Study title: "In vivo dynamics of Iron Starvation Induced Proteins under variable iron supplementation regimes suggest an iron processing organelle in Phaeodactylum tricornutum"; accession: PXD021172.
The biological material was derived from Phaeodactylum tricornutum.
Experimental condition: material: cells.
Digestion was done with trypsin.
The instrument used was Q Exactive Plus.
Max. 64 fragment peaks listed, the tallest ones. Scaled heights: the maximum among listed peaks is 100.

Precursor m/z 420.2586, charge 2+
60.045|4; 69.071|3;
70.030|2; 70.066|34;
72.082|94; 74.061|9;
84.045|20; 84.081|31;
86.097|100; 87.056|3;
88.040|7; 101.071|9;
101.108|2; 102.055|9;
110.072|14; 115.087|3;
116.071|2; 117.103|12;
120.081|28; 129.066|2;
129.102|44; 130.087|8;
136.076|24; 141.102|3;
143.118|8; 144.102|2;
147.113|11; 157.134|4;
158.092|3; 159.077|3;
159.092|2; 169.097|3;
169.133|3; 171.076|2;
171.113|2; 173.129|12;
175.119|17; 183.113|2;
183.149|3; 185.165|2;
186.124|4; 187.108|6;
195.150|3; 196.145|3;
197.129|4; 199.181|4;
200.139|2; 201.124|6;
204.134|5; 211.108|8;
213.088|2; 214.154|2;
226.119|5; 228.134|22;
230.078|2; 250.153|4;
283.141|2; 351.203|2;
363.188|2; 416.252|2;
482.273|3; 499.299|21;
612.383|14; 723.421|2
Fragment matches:
* 70.066 = imm(P)
* 72.082 = imm(V)
* 84.045 = imm(Q-NH3)
* 86.097 = imm(L/I)
* 101.071 = imm(Q)
* 158.092 = y1-NH3
* 175.119 = y1
* 200.139 = a2
* 211.108 = b2-NH3
* 226.119 = PQ internal
* 228.134 = b2
* 250.153 = y4++
* 482.273 = y4-NH3
* 499.299 = y4
* 612.383 = y5
* 723.421 = y6-NH3
Leading candidate: VQLPQVR
Confidence in the match: leaning
Measured neutral mass: 838.503 Da